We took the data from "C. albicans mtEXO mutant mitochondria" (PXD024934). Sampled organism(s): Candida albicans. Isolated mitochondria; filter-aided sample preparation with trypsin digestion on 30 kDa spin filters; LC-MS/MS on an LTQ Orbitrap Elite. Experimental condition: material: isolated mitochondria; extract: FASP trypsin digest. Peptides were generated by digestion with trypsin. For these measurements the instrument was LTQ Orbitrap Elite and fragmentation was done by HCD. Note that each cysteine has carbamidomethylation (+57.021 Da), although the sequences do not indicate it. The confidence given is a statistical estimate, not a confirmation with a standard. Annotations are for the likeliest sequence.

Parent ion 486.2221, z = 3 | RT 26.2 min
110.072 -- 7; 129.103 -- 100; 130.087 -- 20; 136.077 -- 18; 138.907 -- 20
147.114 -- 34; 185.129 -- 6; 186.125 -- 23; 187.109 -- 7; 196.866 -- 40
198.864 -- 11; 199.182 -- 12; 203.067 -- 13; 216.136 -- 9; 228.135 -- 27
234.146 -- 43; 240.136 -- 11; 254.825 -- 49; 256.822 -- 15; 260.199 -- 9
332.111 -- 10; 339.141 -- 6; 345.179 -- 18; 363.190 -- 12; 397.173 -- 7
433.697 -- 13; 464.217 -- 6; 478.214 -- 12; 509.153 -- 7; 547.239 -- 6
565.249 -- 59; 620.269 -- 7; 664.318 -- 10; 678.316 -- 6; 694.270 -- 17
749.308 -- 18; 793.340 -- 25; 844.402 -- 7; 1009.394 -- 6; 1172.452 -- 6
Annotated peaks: 147.114 is y1 +K, 234.146 is y2 +S, 363.190 is y3 +E, 478.214 is y4 +D, 565.249 is y5 +S, 664.318 is y6 +V, 1009.394 is y9 +DDD, 678.316 is b6, 793.340 is b7 +D, 397.173 is b7^2, 130.087 is y1-NH3, 216.136 is y2-H2O, 345.179 is y3-H2O, 547.239 is y5-H2O, 129.103 is a2, 186.125 is internal GK, 187.109 is internal VS, 203.067 is internal SD, 332.111 is internal SDE, 464.217 is internal GKYD, 509.153 is internal YDDD, 136.077 is Y immonium
Candidate: VGKYDDDVSDESK - 99%
Chemical formula: C60H93N15O27
Theoretical neutral mass: 1455.6365 Da
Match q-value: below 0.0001
Source protein: Dolichyl-diphosphooligosaccharide--protein glycosyltransferase subunit STT3 (STT3, Q5ALU8)
Protein positions: 448-460
Organism: Candida albicans
Order not fixed by the main ion series: V1-Y4